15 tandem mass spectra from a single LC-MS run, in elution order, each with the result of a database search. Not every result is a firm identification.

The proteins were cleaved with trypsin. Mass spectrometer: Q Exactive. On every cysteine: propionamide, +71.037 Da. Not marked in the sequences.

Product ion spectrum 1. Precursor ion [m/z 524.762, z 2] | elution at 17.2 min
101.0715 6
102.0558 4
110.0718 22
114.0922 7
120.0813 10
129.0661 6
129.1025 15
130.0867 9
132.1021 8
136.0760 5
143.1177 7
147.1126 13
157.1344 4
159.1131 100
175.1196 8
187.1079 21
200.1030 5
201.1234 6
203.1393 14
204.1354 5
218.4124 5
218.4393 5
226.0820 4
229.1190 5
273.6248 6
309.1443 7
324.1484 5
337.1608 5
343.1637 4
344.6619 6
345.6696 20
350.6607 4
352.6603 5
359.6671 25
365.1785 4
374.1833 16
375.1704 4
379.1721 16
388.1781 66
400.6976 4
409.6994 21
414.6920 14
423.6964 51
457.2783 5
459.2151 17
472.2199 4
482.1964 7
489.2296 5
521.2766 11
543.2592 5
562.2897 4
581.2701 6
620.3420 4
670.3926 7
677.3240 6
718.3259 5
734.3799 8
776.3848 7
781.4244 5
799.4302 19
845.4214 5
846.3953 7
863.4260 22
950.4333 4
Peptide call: AGTHDVHGAAL
Chance of being right: 0.99
What each peak is:
* 101.0715 = a2
* 110.0718 = immonium H
* 114.0922 = y1-H2O
* 129.0661 = b2
* 132.1021 = y1
* 200.1030 = int GAA
* 203.1393 = y2
* 337.1608 = int HGAA
* 350.6607 = b7-H2O²⁺
* 359.6671 = b7²⁺
* 379.1721 = b8-H2O²⁺
* 388.1781 = b8²⁺
* 414.6920 = b9-H2O²⁺
* 423.6964 = b9²⁺
* 459.2151 = b10²⁺
* 482.1964 = b5
* 581.2701 = b6
* 718.3259 = b7

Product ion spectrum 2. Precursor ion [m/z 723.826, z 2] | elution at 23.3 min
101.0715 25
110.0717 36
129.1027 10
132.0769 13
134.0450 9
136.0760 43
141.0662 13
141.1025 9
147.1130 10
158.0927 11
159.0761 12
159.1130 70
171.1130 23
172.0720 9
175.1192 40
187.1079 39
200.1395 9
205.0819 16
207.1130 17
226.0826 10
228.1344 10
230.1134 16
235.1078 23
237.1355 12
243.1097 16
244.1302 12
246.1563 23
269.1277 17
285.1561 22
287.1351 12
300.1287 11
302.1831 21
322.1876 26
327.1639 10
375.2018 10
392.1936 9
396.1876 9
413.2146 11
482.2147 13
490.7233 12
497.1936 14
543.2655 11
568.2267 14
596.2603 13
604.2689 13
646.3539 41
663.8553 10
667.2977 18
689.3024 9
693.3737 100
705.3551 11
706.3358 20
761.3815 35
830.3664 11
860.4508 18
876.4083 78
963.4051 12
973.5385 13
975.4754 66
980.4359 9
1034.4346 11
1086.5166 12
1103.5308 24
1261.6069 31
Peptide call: LGNQANNMHVYAD
Chance of being right: 0.95
What each peak is:
* 101.0715 = immonium Q
* 110.0717 = immonium H
* 134.0450 = y1
* 136.0760 = immonium Y
* 171.1130 = b2
* 205.0819 = y2
* 285.1561 = b3
* 396.1876 = b4-NH3
* 413.2146 = b4
* 490.7233 = b9²⁺
* 604.2689 = y5
* 963.4051 = y8
* 980.4359 = b9
* 1034.4346 = y9

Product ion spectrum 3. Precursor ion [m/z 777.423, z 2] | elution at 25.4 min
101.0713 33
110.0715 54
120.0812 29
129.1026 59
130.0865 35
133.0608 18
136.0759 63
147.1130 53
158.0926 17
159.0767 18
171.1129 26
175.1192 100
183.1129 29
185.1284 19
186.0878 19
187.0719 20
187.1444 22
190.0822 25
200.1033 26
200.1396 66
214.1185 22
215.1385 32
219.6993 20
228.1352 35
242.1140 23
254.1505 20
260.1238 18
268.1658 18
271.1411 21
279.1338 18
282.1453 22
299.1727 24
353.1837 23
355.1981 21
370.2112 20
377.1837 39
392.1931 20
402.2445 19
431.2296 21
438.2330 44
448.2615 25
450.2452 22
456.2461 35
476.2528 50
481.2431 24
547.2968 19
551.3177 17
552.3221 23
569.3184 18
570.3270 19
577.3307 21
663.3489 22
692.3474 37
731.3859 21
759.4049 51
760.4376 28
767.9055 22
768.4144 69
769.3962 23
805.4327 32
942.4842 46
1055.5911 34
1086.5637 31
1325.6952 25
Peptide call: QVAAQLHISEETVK selected as M+1
Chance of being right: 0.99
What each peak is:
* 101.0713 = a1
* 110.0715 = immonium H
* 129.1026 = y1-H2O
* 130.0865 = y1-NH3
* 147.1130 = y1
* 200.1396 = a2
* 228.1352 = b2
* 271.1411 = int AAQ
* 282.1453 = b3-NH3
* 299.1727 = b3
* 353.1837 = b4-NH3
* 370.2112 = b4
* 450.2452 = int AQLH
* 481.2431 = b5-NH3
* 663.3489 = y12²⁺
* 692.3474 = y6
* 731.3859 = b7-NH3
* 767.9055 = precursor-H2O²⁺
* 768.4144 = precursor-NH3²⁺
* 805.4327 = y7
* 942.4842 = y8
* 1055.5911 = y9
* 1325.6952 = y12

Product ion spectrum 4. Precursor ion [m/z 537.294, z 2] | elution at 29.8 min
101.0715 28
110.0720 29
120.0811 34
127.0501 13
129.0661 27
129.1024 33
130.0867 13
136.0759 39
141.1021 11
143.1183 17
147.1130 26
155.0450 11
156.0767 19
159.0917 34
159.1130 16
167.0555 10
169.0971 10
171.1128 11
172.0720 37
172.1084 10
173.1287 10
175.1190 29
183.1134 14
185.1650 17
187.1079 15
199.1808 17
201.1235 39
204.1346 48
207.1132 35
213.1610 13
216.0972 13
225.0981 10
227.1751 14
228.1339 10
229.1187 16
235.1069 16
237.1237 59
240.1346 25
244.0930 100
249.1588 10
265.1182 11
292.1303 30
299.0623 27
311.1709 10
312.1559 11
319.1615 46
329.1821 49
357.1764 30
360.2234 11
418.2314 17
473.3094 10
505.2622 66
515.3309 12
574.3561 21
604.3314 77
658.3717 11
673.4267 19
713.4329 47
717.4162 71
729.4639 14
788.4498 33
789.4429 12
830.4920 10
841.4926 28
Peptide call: AGDILVSVDGK
Chance of being right: 0.99
What each peak is:
* 101.0715 = a2
* 129.0661 = b2
* 129.1024 = y1-H2O
* 130.0867 = y1-NH3
* 147.1130 = y1
* 187.1079 = y2-NH3
* 204.1346 = y2
* 216.0972 = a3
* 244.0930 = b3
* 319.1615 = y3
* 329.1821 = a4
* 357.1764 = b4
* 418.2314 = y4
* 505.2622 = y5
* 604.3314 = y6
* 717.4162 = y7
* 830.4920 = y8

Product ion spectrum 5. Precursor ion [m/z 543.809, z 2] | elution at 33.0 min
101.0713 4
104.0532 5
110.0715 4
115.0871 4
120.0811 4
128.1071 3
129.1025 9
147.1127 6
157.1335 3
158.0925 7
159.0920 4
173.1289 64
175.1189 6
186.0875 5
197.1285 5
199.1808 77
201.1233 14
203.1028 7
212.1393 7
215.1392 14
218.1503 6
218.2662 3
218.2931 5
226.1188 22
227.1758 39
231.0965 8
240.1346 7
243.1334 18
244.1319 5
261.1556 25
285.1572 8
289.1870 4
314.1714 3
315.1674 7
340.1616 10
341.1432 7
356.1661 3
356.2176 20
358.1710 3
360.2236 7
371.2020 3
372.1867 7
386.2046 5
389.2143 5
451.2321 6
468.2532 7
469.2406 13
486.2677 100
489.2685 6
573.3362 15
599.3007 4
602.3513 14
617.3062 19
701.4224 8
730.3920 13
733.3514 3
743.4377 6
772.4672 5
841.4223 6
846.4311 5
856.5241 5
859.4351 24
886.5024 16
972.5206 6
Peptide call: LLELMPQNK selected as M+1
Chance of being right: 0.99
What each peak is:
* 101.0713 = immonium Q
* 104.0532 = immonium M
* 129.1025 = y1-H2O
* 147.1127 = y1
* 199.1808 = a2
* 215.1392 = int LE-CO
* 226.1188 = int PQ
* 227.1758 = b2
* 243.1334 = int LE
* 244.1319 = y2-NH3
* 261.1556 = y2
* 340.1616 = int PQN
* 356.2176 = b3
* 371.2020 = y3-H2O
* 372.1867 = y3-NH3
* 389.2143 = y3
* 468.2532 = y4-H2O
* 469.2406 = y4-NH3
* 486.2677 = y4
* 617.3062 = y5
* 730.3920 = y6
* 841.4223 = y7-H2O
* 859.4351 = y7
* 972.5206 = y8

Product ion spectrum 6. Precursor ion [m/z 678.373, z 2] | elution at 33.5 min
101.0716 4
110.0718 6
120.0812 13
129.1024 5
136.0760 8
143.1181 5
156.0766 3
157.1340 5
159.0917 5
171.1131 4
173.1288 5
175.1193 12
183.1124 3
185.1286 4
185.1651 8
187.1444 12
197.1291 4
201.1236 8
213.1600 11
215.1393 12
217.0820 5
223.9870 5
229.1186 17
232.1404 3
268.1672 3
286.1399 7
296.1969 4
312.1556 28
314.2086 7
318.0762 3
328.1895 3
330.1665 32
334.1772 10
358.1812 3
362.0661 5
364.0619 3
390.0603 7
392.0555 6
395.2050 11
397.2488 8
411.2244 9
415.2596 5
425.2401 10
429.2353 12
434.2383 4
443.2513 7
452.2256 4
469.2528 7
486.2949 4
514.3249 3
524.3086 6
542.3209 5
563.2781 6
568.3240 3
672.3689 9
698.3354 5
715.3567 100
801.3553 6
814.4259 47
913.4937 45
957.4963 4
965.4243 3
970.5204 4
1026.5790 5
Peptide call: LDTIVVPTNRPM
Chance of being right: 0.90
What each peak is:
* 185.1651 = int IV-CO
* 187.1444 = int TI-CO
* 197.1291 = int VP
* 201.1236 = a2
* 213.1600 = int IV
* 215.1393 = int TI
* 217.0820 = int DT
* 229.1186 = b2
* 296.1969 = int VVP
* 312.1556 = b3-H2O
* 314.2086 = int TIV
* 330.1665 = b3
* 358.1812 = y6²⁺
* 425.2401 = b4-H2O
* 429.2353 = int DTIV
* 443.2513 = b4
* 469.2528 = int PTNR
* 514.3249 = a5
* 524.3086 = b5-H2O
* 542.3209 = b5
* 698.3354 = y6-NH3
* 715.3567 = y6
* 814.4259 = y7
* 913.4937 = y8
* 1026.5790 = y9

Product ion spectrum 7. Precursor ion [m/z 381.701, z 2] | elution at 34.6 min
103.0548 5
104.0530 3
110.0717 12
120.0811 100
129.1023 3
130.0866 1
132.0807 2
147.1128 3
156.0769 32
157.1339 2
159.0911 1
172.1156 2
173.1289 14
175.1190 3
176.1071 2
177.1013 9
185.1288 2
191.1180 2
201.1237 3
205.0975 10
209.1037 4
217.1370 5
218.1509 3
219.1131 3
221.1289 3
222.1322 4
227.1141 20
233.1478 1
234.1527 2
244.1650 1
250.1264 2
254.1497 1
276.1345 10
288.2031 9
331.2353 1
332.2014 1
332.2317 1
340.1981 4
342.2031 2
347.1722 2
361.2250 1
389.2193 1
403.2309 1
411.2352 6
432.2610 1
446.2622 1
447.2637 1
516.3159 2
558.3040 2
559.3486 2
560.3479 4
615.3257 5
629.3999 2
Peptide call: FGFAIAH
Chance of being right: 0.99
What each peak is:
* 110.0717 = immonium H
* 120.0811 = immonium F
* 156.0769 = y1
* 157.1339 = int AI-CO
* 177.1013 = a2
* 185.1288 = int AI
* 191.1180 = int FA-CO
* 205.0975 = b2
* 209.1037 = y2-H2O
* 219.1131 = int FA
* 227.1141 = y2
* 276.1345 = int GFA
* 340.1981 = y3
* 389.2193 = int GFAI
* 411.2352 = y4
* 558.3040 = y5
* 615.3257 = y6

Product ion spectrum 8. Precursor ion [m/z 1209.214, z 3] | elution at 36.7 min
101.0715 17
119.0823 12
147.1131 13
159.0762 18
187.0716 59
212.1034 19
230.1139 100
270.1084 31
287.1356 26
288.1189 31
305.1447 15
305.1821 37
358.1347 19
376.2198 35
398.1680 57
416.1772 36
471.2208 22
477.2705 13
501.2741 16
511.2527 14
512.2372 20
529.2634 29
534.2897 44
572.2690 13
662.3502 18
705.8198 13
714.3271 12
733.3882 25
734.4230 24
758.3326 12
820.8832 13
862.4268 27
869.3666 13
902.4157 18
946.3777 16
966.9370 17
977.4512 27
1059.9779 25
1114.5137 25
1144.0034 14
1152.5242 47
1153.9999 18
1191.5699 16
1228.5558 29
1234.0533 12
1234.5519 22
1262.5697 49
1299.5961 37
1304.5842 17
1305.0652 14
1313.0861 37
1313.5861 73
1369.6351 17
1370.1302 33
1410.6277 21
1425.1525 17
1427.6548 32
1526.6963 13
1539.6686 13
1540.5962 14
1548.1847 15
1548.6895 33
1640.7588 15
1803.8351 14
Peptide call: GETQINDQLTGYGQWEYNVQANHDEAQGTAGTK selected as M+2
Chance of being right: 0.65
Other candidates: GETQINDQ(deam)LTGYGQWEYNVQANHDEAQGTAGTK selected as M+1 [0.30]
Deamidation and a 13C precursor both add about 1 Da.
What each peak is, taking the likeliest candidate:
* 101.0715 = immonium Q
* 147.1131 = y1
* 159.0762 = a2
* 187.0716 = b2
* 212.1034 = int TQ-H2O
* 230.1139 = int TQ
* 270.1084 = b3-H2O
* 287.1356 = int QGT
* 288.1189 = b3
* 305.1821 = y3
* 358.1347 = int NDQ
* 376.2198 = y4
* 398.1680 = b4-H2O
* 416.1772 = b4
* 471.2208 = int QIND
* 477.2705 = y5
* 511.2527 = b5-H2O
* 512.2372 = b5-NH3
* 529.2634 = b5
* 534.2897 = y6
* 662.3502 = y7
* 705.8198 = y14-NH3²⁺
* 714.3271 = y14²⁺
* 733.3882 = y8
* 758.3326 = b7
* 820.8832 = y16²⁺
* 862.4268 = y9
* 869.3666 = b8-NH3
* 902.4157 = y17²⁺
* 966.9370 = y18²⁺
* 977.4512 = y10
* 1059.9779 = y19²⁺
* 1114.5137 = y11
* 1144.0034 = y21-NH3²⁺
* 1152.5242 = y21²⁺
* 1228.5558 = y12
* 1234.0533 = y22²⁺
* 1234.5519 = y22²⁺ iso1
* 1262.5697 = y23²⁺
* 1299.5961 = y13
* 1304.5842 = y24-NH3²⁺
* 1313.0861 = y24²⁺
* 1313.5861 = y24²⁺ iso1
* 1369.6351 = y25²⁺
* 1370.1302 = y25²⁺ iso1
* 1410.6277 = y14-NH3
* 1425.1525 = y26-NH3²⁺
* 1427.6548 = y14
* 1539.6686 = y28-NH3²⁺
* 1548.1847 = y28²⁺
* 1548.6895 = y28²⁺ iso1
* 1640.7588 = y16
* 1803.8351 = y17

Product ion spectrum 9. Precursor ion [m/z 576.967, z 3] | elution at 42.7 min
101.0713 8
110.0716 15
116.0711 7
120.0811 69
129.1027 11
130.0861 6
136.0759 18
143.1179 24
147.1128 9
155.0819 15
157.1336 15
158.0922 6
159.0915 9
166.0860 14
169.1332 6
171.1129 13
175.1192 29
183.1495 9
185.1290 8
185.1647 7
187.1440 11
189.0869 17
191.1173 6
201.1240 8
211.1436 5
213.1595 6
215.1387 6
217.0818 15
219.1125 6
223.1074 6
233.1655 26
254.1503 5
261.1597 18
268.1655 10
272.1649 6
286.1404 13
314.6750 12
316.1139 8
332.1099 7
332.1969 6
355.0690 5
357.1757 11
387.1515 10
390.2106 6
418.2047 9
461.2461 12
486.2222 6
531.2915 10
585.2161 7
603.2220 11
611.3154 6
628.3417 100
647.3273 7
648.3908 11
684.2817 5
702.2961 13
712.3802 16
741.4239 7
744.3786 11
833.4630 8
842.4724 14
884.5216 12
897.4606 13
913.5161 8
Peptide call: SEDAEAVLATIPLQDR selected as M+1
Chance of being right: 0.99
What each peak is:
* 101.0713 = immonium Q
* 158.0922 = y1-NH3
* 175.1192 = y1
* 189.0869 = a2
* 217.0818 = b2
* 314.6750 = y5²⁺
* 316.1139 = int EDA
* 332.1099 = b3
* 357.1757 = int LQD
* 387.1515 = int DAEA
* 418.2047 = y3
* 531.2915 = y4
* 585.2161 = b6-H2O
* 603.2220 = b6
* 611.3154 = y5-NH3
* 628.3417 = y5
* 684.2817 = b7-H2O
* 702.2961 = b7
* 741.4239 = y6
* 842.4724 = y7
* 913.5161 = y8

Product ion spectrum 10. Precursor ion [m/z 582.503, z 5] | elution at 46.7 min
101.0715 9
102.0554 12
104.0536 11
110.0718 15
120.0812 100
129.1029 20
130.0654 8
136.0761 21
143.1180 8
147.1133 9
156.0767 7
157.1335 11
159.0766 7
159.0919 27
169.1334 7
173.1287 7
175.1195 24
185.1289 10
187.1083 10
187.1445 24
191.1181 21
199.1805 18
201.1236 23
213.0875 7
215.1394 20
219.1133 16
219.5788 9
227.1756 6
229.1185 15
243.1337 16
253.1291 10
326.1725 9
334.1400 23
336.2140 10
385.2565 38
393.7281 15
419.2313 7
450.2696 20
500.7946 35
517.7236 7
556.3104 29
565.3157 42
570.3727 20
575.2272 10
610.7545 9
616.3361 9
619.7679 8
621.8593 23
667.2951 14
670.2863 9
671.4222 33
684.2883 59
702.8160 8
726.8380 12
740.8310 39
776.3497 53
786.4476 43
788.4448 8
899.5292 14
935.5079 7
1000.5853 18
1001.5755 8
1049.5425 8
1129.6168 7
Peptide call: FADLMEQHHEELALLETLDTGKPIR selected as M+2
Chance of being right: 0.99
What each peak is:
* 101.0715 = immonium Q
* 102.0554 = immonium E
* 104.0536 = immonium M
* 110.0718 = immonium H
* 120.0812 = immonium F
* 157.1335 = int LA-CO
* 159.0766 = int TG
* 175.1195 = y1
* 185.1289 = int LA
* 187.1445 = int TL-CO
* 191.1181 = a2
* 199.1805 = int LL-CO
* 201.1236 = int DL-CO
* 215.1394 = int TL
* 219.1133 = b2
* 227.1756 = int LL
* 229.1185 = int DL
* 243.1337 = int EL
* 334.1400 = b3
* 336.2140 = y6²⁺
* 385.2565 = y3
* 393.7281 = y7²⁺
* 450.2696 = y8²⁺
* 500.7946 = y9²⁺
* 556.3104 = y10-H2O²⁺
* 565.3157 = y10²⁺
* 570.3727 = y5
* 619.7679 = b10²⁺
* 621.8593 = y11²⁺
* 671.4222 = y6
* 684.2883 = b11²⁺
* 740.8310 = b12²⁺
* 776.3497 = b13²⁺
* 786.4476 = y7
* 899.5292 = y8
* 1000.5853 = y9
* 1129.6168 = y10

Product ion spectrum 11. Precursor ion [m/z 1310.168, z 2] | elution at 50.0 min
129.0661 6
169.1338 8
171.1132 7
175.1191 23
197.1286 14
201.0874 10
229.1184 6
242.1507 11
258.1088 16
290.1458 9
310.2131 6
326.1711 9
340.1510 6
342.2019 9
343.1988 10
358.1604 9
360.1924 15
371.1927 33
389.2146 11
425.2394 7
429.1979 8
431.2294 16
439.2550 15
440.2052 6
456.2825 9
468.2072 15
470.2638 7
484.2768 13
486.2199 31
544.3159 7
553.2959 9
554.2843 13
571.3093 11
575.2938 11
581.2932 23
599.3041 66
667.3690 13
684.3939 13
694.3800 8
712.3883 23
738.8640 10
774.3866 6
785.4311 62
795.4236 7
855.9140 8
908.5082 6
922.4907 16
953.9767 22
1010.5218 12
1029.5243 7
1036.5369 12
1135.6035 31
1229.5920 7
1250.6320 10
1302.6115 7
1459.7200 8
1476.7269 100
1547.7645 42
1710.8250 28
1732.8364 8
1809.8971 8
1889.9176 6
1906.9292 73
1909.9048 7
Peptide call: LGAELDLPVYAPEDVNHPLWVDR selected as M+1
Chance of being right: 0.99
What each peak is:
* 129.0661 = int GA
* 169.1338 = int PV-CO
* 171.1132 = b2
* 175.1191 = y1
* 197.1286 = int PV
* 201.0874 = int AE
* 229.1184 = int LD
* 242.1507 = b3
* 258.1088 = int GAE
* 290.1458 = y2
* 310.2131 = int LPV
* 326.1711 = int DLP
* 340.1510 = int ELD-H2O
* 342.2019 = int LDL
* 343.1988 = a4
* 358.1604 = int ELD
* 360.1924 = int PVY
* 371.1927 = b4
* 389.2146 = y3
* 425.2394 = int DLPV
* 429.1979 = int AELD
* 431.2294 = int PVYA
* 439.2550 = int LDLP
* 456.2825 = a5
* 484.2768 = b5
* 571.3093 = a6
* 575.2938 = y4
* 581.2932 = b6-H2O
* 599.3041 = b6
* 684.3939 = a7
* 694.3800 = b7-H2O
* 712.3883 = b7
* 738.8640 = y12²⁺
* 774.3866 = y13²⁺
* 785.4311 = y6
* 855.9140 = y14²⁺
* 908.5082 = b9
* 922.4907 = y7
* 953.9767 = y16²⁺
* 1010.5218 = y17²⁺
* 1036.5369 = y8
* 1135.6035 = y9
* 1250.6320 = y10
* 1476.7269 = y12
* 1547.7645 = y13
* 1710.8250 = y14
* 1809.8971 = y15
* 1889.9176 = y16-NH3
* 1906.9292 = y16

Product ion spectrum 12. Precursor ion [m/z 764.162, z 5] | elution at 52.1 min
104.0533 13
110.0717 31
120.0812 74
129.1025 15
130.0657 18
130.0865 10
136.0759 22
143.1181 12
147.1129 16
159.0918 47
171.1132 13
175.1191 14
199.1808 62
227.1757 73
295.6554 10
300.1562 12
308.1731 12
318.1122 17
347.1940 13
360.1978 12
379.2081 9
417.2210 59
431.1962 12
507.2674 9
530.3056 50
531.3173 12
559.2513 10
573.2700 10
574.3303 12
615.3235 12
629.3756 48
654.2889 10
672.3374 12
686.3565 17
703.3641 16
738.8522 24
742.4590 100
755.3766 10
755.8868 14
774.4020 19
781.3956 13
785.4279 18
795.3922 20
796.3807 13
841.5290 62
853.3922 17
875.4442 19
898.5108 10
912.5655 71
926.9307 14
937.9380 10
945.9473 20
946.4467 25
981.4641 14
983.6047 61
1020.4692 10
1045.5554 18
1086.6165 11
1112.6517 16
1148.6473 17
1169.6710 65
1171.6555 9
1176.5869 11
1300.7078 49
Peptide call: LGHAQM(ox)VDSVIHDGLWDAFNDYHMGITAENLAEK selected as M+3
Chance of being right: 0.98
What each peak is:
* 104.0533 = immonium M
* 110.0717 = immonium H
* 120.0812 = immonium F
* 129.1025 = y1-H2O
* 130.0657 = y2-NH3²⁺
* 130.0865 = y1-NH3
* 136.0759 = immonium Y
* 143.1181 = a2
* 147.1129 = y1
* 159.0918 = immonium W
* 171.1132 = b2
* 308.1731 = b3
* 347.1940 = y3
* 379.2081 = b4
* 507.2674 = b5
* 703.3641 = y6
* 738.8522 = b14²⁺
* 774.4020 = y7
* 795.3922 = b15²⁺
* 796.3807 = y14²⁺
* 853.3922 = y15²⁺
* 875.4442 = y8
* 926.9307 = y16²⁺
* 945.9473 = b17²⁺
* 946.4467 = b17²⁺ iso1
* 981.4641 = b18²⁺
* 1045.5554 = y10
* 1176.5869 = y11

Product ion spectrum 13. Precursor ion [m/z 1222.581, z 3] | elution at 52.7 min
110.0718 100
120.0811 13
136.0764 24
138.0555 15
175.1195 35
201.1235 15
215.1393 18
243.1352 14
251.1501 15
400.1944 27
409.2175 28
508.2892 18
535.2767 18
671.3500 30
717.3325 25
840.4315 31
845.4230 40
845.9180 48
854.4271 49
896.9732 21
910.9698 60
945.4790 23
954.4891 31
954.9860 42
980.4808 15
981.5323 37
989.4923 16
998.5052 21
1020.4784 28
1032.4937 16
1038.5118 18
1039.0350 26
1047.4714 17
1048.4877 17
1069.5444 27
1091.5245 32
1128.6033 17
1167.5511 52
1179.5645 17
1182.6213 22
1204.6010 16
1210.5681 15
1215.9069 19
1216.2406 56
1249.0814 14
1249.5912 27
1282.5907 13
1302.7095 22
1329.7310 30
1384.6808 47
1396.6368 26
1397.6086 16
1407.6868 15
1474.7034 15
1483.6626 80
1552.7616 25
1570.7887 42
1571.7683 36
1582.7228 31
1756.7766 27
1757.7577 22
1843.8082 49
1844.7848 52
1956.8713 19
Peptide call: ENRPGYPAIAISDVSHLSCVSNDFGYEYVFSR selected as M+2
Chance of being right: 0.99
What each peak is:
* 110.0718 = immonium H
* 120.0811 = immonium F
* 136.0764 = immonium Y
* 175.1195 = y1
* 201.1235 = int IS
* 251.1501 = int HL
* 400.1944 = b3
* 409.2175 = y3
* 508.2892 = y4
* 535.2767 = b10²⁺
* 671.3500 = y5
* 717.3325 = b6
* 845.4230 = b16-H2O²⁺
* 845.9180 = b16-NH3²⁺
* 854.4271 = b16²⁺
* 910.9698 = b17²⁺
* 945.4790 = b18-H2O²⁺
* 954.4891 = b18²⁺
* 954.9860 = b18²⁺ iso1
* 980.4808 = b9-H2O
* 998.5052 = b9
* 1020.4784 = y8
* 1032.4937 = b19-H2O²⁺
* 1047.4714 = y17²⁺
* 1069.5444 = b10
* 1167.5511 = y9
* 1182.6213 = b11
* 1215.9069 = precursor-H2O³⁺
* 1216.2406 = precursor-NH3³⁺
* 1249.0814 = b23²⁺
* 1249.5912 = b23²⁺ iso1
* 1282.5907 = y10
* 1384.6808 = b13
* 1396.6368 = y11
* 1483.6626 = y12
* 1552.7616 = b15-H2O
* 1570.7887 = b15
* 1582.7228 = y13
* 1756.7766 = y14
* 1843.8082 = y15
* 1956.8713 = y16

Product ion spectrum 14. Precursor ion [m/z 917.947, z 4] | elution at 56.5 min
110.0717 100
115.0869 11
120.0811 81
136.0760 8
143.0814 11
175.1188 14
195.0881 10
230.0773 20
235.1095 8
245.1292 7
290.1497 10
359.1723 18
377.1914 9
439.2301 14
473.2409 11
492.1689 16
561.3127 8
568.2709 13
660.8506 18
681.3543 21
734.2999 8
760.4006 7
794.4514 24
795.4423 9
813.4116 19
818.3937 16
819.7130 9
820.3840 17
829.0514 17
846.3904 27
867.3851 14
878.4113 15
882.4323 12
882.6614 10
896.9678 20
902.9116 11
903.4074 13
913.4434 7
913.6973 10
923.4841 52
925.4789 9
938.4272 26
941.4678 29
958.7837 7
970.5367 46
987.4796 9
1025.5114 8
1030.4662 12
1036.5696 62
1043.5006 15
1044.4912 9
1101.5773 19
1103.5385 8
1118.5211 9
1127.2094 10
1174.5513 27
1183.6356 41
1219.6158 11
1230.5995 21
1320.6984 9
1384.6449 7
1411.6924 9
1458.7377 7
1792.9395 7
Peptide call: AAFSFQGHPEASPGPHDAAPLFDHFIELIETYR selected as M+1
Chance of being right: 0.99
What each peak is:
* 110.0717 = immonium H
* 115.0869 = a2
* 120.0811 = immonium F
* 136.0760 = immonium Y
* 143.0814 = b2
* 175.1188 = y1
* 195.0881 = int GH
* 235.1095 = int FS
* 290.1497 = b3
* 359.1723 = b4-H2O
* 439.2301 = y3
* 473.2409 = int PLFD
* 568.2709 = y4
* 660.8506 = y10²⁺
* 681.3543 = y5
* 794.4514 = y6
* 813.4116 = y21³⁺
* 818.3937 = a8
* 829.0514 = b24³⁺
* 846.3904 = b8
* 867.3851 = b17²⁺
* 896.9678 = y14²⁺
* 902.9116 = b18²⁺
* 903.4074 = b18²⁺ iso1
* 913.4434 = precursor-NH3⁴⁺
* 913.6973 = precursor-NH3⁴⁺ iso1
* 923.4841 = y7
* 938.4272 = b19²⁺
* 941.4678 = y25³⁺
* 958.7837 = b27³⁺
* 1025.5114 = y17²⁺
* 1036.5696 = y8
* 1043.5006 = b21²⁺
* 1174.5513 = b23²⁺
* 1183.6356 = y9
* 1219.6158 = y21²⁺
* 1320.6984 = y10
* 1384.6449 = b14
* 1411.6924 = y25²⁺
* 1792.9395 = y14

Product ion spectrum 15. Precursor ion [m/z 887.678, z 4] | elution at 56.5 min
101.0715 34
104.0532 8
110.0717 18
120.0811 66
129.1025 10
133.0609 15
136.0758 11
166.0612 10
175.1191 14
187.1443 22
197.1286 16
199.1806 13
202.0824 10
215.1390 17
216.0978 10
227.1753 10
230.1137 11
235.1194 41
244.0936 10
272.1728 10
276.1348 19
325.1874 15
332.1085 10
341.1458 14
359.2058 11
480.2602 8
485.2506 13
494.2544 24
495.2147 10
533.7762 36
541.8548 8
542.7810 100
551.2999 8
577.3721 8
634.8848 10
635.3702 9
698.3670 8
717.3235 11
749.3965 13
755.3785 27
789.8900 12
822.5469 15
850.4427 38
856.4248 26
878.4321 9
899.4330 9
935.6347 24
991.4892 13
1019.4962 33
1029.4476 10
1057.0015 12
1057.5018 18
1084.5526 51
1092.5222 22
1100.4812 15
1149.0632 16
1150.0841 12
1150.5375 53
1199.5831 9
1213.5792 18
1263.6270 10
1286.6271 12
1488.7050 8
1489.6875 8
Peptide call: LTQSNSEDVFQLAMNAFAHEIDPHTNYLSPR selected as M+2
Chance of being right: 0.95
What each peak is:
* 101.0715 = immonium Q
* 104.0532 = immonium M
* 110.0717 = immonium H
* 120.0811 = immonium F
* 136.0758 = immonium Y
* 175.1191 = y1
* 187.1443 = a2
* 197.1286 = b2-H2O
* 202.0824 = int SN
* 215.1390 = b2
* 216.0978 = int QS
* 230.1137 = int TQ
* 235.1194 = int PH
* 272.1728 = y2
* 276.1348 = int FQ
* 325.1874 = b3-H2O
* 332.1085 = int SED
* 359.2058 = y3
* 485.2506 = y8-H2O²⁺
* 494.2544 = y8²⁺
* 533.7762 = y9-H2O²⁺
* 542.7810 = y9²⁺
* 749.3965 = y6
* 789.8900 = y13²⁺
* 850.4427 = y7
* 991.4892 = y17²⁺
* 1057.0015 = y18²⁺
* 1057.5018 = y18²⁺ iso1
* 1084.5526 = y9
* 1092.5222 = y19²⁺
* 1149.0632 = y20²⁺
* 1199.5831 = y10
* 1286.6271 = y22²⁺